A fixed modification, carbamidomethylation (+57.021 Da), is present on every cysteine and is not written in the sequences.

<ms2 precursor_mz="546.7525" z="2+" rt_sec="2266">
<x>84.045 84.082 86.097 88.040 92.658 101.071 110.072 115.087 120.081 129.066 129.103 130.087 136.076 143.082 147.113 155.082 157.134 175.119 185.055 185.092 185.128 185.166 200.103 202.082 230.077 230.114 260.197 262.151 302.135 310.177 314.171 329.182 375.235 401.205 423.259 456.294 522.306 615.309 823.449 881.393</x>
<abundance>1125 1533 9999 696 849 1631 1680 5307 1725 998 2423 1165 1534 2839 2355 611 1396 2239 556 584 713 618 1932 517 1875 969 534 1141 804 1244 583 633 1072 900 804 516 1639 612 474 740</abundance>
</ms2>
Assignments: 84.045 Imm-E-18; 86.097 Imm-L/I; 88.040 Imm-D; 120.081 Imm-F; 175.119 y1; 262.151 y2; 375.235 y3; 522.306 y4; 881.393 y7
Suggested sequence: NPDDEFLSR [0.99]
Mods: none
Chemical formula: C46H69N13O18
Intensity explained: 34%
Protein: Paraneoplastic antigen-like protein 5 (PNMA5, Q96PV4)
Species: Homo sapiens

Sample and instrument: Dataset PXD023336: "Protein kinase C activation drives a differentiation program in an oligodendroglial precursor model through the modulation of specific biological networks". organism=Homo sapiens. The enzyme used for digestion was trypsin. Instrument = Q Exactive; fragmentation = HCD.